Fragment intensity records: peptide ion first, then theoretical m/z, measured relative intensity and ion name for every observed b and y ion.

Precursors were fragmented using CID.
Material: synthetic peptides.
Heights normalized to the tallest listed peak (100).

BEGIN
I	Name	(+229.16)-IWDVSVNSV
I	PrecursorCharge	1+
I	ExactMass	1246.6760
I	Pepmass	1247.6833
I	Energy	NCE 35
529.334 = 11 b2+
644.361 = 100 b3+
743.429 = 58 b4+
830.461 = 51 b5+
905.436 = 4 y8+
929.529 = 43 b6+
1043.572 = 54 b7+
1130.604 = 38 b8+
END

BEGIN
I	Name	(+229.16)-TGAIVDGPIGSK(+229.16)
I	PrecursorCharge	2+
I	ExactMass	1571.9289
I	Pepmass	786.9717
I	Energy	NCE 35
331.218 = 13 b1+
376.276 = 24 y1+
388.239 = 21 b2+
459.276 = 84 b3+
463.308 = 15 y2+
520.329 = 83 y3+
557.837 = 4 y9++
572.361 = 100 b4+
633.413 = 18 y4+
671.429 = 79 b5+
730.466 = 32 y5+
843.477 = 20 b7+
902.514 = 52 y7+
940.530 = 3 b8+
1001.583 = 47 y8+
1053.614 = 20 b9+
1110.636 = 7 b10+
1114.667 = 20 y9+
1185.704 = 4 y10+
1197.668 = 6 b11+
1242.725 = 16 y11+
END

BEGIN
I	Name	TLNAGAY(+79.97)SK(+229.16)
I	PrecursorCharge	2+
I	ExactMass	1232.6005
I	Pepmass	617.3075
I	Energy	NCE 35
215.139 = 3 b2+
329.182 = 7 b3+
376.276 = 12 y1+
389.191 = 1 y4++
400.219 = 15 b4+
417.702 = 10 y5++
453.220 = 6 y6++
457.241 = 4 b5+
463.308 = 26 y2+
510.242 = 100 y7++
528.278 = 9 b6+
566.784 = 3 y8++
706.337 = 47 y3+
771.307 = 9 b7+
777.375 = 20 y4+
834.396 = 61 y5+
858.339 = 4 b8+
905.433 = 24 y6+
1019.476 = 5 y7+
END

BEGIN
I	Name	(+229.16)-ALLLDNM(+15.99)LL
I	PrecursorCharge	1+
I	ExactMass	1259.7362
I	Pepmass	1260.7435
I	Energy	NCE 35
414.291 = 11 b2+
527.375 = 24 b3+
640.460 = 24 b4+
755.486 = 100 b5+
847.459 = 2 y7+
869.529 = 31 b6+
960.543 = 3 y8+
1016.565 = 34 b7+
1129.649 = 53 b8+
END

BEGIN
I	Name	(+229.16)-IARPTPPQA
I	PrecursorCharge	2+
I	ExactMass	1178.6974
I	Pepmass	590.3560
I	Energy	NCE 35
218.114 = 2 y2+
315.166 = 24 y3+
343.254 = 18 b1+
384.750 = 9 b5++
412.219 = 100 y4+
414.291 = 8 b2+
419.233 = 1 y8++
433.276 = 5 b6++
481.803 = 36 b7++
513.267 = 1 y5+
545.832 = 76 b8++
570.393 = 24 b3+
610.320 = 4 y6+
766.421 = 7 y7+
768.493 = 24 b5+
837.458 = 35 y8+
END